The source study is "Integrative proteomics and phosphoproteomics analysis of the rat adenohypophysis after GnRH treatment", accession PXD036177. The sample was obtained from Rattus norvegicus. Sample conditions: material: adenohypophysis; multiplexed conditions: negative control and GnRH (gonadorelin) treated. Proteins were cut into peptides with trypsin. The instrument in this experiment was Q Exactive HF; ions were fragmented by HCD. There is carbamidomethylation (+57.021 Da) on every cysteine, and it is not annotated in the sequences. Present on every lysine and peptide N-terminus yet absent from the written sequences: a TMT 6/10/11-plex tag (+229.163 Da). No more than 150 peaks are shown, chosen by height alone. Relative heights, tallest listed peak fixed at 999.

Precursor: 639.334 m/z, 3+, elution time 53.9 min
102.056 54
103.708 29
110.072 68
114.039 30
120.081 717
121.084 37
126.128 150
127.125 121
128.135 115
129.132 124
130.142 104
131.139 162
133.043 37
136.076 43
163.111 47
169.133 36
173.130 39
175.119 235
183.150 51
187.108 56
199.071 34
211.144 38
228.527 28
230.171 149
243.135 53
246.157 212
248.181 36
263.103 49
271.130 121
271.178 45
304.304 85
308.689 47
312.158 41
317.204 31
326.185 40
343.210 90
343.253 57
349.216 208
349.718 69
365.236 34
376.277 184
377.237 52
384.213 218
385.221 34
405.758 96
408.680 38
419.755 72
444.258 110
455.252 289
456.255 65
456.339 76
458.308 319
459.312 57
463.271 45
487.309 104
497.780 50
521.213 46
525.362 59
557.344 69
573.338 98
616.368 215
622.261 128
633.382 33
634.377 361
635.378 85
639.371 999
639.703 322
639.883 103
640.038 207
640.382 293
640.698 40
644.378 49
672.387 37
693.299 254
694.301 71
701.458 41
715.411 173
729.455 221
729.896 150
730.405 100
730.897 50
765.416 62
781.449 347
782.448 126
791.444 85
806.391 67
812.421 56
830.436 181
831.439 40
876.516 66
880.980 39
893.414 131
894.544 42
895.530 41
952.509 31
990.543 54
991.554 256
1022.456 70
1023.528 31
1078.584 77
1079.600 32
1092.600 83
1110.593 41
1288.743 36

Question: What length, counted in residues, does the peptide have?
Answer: Its length is 15 residues.

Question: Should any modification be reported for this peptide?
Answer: Modifications to report: none.

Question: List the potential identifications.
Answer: SVAFFLESIATCDAR
Chance of being right: 0.99

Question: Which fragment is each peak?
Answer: 120.081 = immonium F, 634.377 = b4, 781.449 = b5, 693.299 = y6, 175.119 = y1, 616.368 = b4-H2O, 246.157 = y2, 131.139 = tag reporter, 126.128 = tag reporter, 230.171 = cleaved tag, 893.414 = y8, 622.261 = y5, 782.448 = b5 isotope, 129.132 = tag reporter, 127.125 = tag reporter, 128.135 = tag reporter, 487.309 = b3, 130.142 = tag reporter, 635.378 = b4 isotope, 1092.600 = b8-H2O, 694.301 = y6 isotope, 1022.456 = y9, 806.391 = y7, 876.516 = b6-H2O, 102.056 = immonium E, 521.213 = y4, 1110.593 = b8, 133.043 = immonium C(cam), 121.084 = immonium F isotope, 317.204 = b1